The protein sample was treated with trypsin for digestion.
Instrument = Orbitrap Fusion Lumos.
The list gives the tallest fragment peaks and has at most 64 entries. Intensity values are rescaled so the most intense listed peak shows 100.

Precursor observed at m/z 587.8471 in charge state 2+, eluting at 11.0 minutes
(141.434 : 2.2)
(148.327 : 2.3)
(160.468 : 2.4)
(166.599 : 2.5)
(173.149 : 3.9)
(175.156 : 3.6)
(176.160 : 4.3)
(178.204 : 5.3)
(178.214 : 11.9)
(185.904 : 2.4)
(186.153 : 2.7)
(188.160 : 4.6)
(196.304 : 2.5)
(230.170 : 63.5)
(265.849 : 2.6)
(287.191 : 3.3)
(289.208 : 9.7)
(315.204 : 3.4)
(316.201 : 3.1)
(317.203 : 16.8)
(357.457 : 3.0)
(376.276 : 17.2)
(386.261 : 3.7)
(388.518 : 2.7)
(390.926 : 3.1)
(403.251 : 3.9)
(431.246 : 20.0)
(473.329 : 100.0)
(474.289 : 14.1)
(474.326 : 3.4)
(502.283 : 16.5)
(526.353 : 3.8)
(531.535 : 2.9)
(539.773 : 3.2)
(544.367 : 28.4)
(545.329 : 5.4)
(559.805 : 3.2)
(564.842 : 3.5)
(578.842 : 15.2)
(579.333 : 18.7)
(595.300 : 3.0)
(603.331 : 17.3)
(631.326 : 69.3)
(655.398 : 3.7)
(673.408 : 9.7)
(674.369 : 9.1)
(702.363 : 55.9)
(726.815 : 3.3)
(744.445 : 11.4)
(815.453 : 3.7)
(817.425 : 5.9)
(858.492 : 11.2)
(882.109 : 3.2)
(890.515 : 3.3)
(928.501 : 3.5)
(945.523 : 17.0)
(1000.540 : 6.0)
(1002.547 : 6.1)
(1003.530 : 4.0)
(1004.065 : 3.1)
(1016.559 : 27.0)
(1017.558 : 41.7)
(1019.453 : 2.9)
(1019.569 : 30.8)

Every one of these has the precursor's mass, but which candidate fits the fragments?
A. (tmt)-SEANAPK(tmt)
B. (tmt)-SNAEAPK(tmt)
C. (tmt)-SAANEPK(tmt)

Option: B; peptide: (tmt)-SNAEAPK(tmt). Matched ions (b and y): 7 for A, 11 for B and 5 for C.

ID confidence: 99%
Peak identities:
cleaved tag: 230.170
a1: 289.208
b1: 317.203
y1: 376.276
a2: 403.251
b2: 431.246
y2: 473.329
a3: 474.289
b3: 502.283
y3-H2O: 526.353
y3: 544.367
p-H2O²⁺: 578.842
p-NH3²⁺: 579.333
a4: 603.331
b4: 631.326
y4-H2O: 655.398
y4: 673.408
a5: 674.369
b5: 702.363
y5: 744.445
y6: 858.492